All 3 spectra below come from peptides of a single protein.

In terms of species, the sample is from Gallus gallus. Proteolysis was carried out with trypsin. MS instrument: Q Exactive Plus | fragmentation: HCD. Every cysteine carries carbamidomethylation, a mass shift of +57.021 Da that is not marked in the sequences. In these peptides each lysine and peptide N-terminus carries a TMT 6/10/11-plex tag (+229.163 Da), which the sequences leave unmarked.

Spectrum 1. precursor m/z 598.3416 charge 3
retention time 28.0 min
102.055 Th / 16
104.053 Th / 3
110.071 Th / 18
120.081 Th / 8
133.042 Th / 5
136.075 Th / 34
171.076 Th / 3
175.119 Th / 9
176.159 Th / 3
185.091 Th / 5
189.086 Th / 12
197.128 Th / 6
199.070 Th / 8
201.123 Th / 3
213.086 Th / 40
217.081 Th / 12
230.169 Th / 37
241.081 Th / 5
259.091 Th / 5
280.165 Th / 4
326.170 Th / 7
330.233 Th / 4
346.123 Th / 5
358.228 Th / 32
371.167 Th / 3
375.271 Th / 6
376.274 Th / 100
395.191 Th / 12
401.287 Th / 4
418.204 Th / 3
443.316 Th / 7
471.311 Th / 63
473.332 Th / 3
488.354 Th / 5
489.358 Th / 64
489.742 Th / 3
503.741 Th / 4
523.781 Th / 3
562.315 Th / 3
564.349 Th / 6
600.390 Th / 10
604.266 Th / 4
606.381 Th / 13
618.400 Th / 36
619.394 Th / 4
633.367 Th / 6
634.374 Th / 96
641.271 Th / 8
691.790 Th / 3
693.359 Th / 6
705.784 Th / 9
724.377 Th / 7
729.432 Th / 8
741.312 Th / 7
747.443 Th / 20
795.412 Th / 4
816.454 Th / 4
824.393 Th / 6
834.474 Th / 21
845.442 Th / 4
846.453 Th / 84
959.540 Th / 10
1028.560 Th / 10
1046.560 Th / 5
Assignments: 102.055 [E immonium], 136.075 [Y immonium], 185.091 [internal PD-CO], 189.086 [internal SE-CO], 199.070 [internal SE-H2O], 201.123 [internal LS], 213.086 [internal PD], 217.081 [internal SE], 230.169 [whole tag], 241.081 [internal EE-H2O], 259.091 [internal EE], 326.170 [internal PDL], 330.233 [a1+], 346.123 [internal SEE], 358.228 [b1+], 376.274 [y1+], 443.316 [a2+], 471.311 [b2+], 489.358 [y2+], 600.390 [y3-H2O+], 606.381 [a3+], 618.400 [y3+], 634.374 [b3+], 729.432 [y4-H2O+], 747.443 [y4+], 834.474 [y5+], 846.453 [b5+], 959.540 [b6+], 1028.560 [b7-H2O+], 1046.560 [b7+]
Putative peptide: QLYPDLSEELK 0.99

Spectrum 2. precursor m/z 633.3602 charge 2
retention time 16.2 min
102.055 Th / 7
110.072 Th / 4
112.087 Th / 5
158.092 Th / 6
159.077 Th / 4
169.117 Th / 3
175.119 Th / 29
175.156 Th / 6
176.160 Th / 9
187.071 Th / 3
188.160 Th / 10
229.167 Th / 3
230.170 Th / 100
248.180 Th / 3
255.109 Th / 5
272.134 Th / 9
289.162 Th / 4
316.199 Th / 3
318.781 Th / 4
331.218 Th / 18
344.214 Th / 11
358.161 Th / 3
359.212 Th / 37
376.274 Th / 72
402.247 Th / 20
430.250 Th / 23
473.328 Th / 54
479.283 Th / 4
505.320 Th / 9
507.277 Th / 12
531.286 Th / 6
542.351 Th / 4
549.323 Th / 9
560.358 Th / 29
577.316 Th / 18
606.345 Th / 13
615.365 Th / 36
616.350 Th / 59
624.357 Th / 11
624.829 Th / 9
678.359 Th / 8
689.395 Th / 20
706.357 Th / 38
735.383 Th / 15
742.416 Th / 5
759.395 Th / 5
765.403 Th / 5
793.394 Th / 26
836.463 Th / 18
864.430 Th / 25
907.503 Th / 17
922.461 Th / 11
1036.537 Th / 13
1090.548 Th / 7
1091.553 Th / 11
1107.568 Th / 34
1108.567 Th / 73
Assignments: 102.055 [E immonium], 230.170 [whole tag], 331.218 [a1+], 359.212 [b1+], 376.274 [y1+], 430.250 [b2+], 473.328 [y2+], 542.351 [y3-H2O+], 549.323 [a3+], 560.358 [y3+], 577.316 [b3+], 624.357 [prec-H2O++], 678.359 [a4+], 689.395 [y4+], 706.357 [b4+], 793.394 [b5+], 836.463 [y5+], 907.503 [y6+]
Putative peptide: EAFESPK 0.99

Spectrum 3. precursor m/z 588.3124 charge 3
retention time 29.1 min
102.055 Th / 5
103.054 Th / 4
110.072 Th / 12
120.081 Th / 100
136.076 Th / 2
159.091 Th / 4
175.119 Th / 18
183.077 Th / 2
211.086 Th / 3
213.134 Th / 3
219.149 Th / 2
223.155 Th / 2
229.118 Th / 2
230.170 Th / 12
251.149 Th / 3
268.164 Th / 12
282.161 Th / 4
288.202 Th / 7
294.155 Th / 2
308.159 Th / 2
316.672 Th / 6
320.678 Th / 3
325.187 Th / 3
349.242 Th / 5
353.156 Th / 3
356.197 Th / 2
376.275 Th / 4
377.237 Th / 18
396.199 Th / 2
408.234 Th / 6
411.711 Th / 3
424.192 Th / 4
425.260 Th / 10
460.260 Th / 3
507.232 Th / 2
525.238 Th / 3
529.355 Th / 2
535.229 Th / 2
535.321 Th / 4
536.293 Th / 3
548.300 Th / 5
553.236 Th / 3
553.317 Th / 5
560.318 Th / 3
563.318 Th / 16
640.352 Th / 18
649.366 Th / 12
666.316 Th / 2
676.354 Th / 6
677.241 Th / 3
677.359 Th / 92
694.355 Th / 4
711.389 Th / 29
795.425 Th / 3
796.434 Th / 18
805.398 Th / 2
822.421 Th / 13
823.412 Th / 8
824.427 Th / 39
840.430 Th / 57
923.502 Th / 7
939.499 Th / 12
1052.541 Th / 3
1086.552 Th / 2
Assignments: 102.055 [E immonium], 110.072 [H immonium], 120.081 [F immonium], 159.091 [W immonium], 175.119 [y1+], 213.134 [y3++], 223.155 [internal HI-CO], 229.118 [internal VE], 230.170 [whole tag], 251.149 [internal HI], 288.202 [y2+], 320.678 [y5++], 349.242 [a1+], 353.156 [internal SQH], 356.197 [y6++], 377.237 [b1+], 408.234 [y3-NH3+], 411.711 [y7-H2O++], 424.192 [internal ASQH], 425.260 [y3+], 535.321 [a2+], 536.293 [y4-NH3+], 553.317 [y4+], 563.318 [b2+], 640.352 [y5+], 649.366 [a3+], 677.359 [b3+], 694.355 [y6-NH3+], 711.389 [y6+], 796.434 [a4+], 822.421 [y7-H2O+], 823.412 [y7-NH3+], 824.427 [b4+], 840.430 [y7+], 923.502 [b5+], 939.499 [y8+], 1052.541 [b6+]
Putative peptide: FWNFVEASQHIR 0.99

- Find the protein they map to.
  UDP-glucose ceramide glucosyltransferase-like 1 (UGGT1, A0A8V1A016).